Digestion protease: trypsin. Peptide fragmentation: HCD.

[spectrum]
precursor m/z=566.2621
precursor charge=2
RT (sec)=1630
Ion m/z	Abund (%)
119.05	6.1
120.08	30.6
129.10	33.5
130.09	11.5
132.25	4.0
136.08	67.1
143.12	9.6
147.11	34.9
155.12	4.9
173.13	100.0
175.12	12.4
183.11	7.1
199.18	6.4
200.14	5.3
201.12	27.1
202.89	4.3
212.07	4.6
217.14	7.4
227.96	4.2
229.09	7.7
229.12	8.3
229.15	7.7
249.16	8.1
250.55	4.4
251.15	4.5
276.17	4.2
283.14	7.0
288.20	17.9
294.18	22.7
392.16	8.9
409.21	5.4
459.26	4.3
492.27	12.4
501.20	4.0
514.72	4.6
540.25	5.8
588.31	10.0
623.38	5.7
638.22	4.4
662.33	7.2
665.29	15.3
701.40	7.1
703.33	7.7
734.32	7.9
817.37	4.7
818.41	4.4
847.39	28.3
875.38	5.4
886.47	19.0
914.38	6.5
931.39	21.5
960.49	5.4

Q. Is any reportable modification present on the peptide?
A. None to report.

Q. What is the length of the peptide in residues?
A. Length: 9 residues.

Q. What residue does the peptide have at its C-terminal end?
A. The residue is lysine (K).

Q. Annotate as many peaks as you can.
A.
120.08,F immonium
129.10,y1-H2O
130.09,y1-NH3
136.08,Y immonium
147.11,y1
173.13,a2
183.11,b2-H2O
201.12,b2
229.09,int(NN)
276.17,y2-H2O
294.18,y2
392.16,int(NNY)
409.21,y3
540.25,y4
817.37,y6
914.38,y7-NH3
931.39,y7

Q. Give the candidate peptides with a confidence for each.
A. SINNYMDFK (confidence 0.99)

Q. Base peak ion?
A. Peak m/z 173.13 -> a2: the first 2 residues (SI), charge 1+, minus CO.